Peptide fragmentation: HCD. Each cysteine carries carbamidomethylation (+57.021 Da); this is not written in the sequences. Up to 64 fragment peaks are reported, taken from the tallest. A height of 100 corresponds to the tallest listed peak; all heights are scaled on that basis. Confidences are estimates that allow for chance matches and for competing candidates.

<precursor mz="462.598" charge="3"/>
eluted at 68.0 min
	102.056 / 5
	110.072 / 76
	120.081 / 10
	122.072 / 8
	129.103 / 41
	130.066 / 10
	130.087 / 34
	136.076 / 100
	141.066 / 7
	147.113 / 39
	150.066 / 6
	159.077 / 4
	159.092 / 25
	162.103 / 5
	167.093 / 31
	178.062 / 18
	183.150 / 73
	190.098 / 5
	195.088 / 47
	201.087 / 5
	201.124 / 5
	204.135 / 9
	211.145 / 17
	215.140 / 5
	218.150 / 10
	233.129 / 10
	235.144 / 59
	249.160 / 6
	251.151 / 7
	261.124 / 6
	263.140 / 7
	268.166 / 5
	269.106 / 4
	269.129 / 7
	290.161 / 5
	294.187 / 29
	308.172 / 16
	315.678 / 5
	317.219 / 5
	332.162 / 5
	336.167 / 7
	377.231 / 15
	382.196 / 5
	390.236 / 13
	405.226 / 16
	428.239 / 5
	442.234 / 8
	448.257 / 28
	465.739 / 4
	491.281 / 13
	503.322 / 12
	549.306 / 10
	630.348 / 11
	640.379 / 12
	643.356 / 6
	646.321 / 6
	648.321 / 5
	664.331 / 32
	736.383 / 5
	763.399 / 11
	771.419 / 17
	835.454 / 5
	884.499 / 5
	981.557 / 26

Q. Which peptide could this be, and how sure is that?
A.
* PIGHPIMHLSGVK - near certain

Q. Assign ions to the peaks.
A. {"immonium H": 110.072, "y1-H2O": 129.103, "y1-NH3": 130.087, "y1": 147.113, "a2": 183.150, "b2": 211.145, "b3": 268.166, "int IGH": 308.172, "a4": 377.231, "y4": 390.236, "b4": 405.226, "b8²⁺": 442.234, "y9²⁺": 491.281, "y5": 503.322, "y6": 640.379, "y7": 771.419, "y8": 884.499, "y9": 981.557}

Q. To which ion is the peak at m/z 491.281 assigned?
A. Peak m/z 491.281 -> y9²⁺: the last 9 residues (PIMHLSGVK), charge 2+.

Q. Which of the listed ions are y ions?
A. y1, y4, y5, y6, y7, y8 and y9.

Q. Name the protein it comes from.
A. Aldehyde oxidase (AOX1, Q06278), residues 579 to 591.

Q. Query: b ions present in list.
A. b2, b3, b4 and b8.